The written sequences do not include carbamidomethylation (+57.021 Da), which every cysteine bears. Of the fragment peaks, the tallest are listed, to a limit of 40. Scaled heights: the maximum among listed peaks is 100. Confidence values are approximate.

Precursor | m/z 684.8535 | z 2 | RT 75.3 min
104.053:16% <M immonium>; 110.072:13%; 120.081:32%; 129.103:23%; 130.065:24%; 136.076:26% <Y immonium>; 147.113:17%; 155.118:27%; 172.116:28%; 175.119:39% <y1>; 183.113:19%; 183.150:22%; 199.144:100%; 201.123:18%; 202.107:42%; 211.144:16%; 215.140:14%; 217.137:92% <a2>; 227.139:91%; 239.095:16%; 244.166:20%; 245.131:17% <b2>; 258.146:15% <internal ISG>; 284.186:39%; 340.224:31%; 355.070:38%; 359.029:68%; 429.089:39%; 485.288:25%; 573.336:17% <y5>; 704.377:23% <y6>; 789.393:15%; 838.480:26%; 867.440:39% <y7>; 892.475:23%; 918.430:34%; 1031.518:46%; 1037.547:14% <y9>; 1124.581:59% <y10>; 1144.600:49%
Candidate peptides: {"MISGLYMGELVR": "high, 99%"}
Chemical formula: C60H101N15O17S2; Explained intensity: 27%; Cleavages seen: 6 of 11; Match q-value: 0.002; Protein: Hexokinase HKDC1 (Hkdc1, Q91W97); Position in protein: 296-307; Protein's organism: Mus musculus; Measured neutral mass: 1367.692 Da; Order not fixed by the main ion series: M1-I2, G4-L5, G8-V11

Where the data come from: The sample was taken from Mus musculus. The digesting enzyme was trypsin. Frag. method: HCD.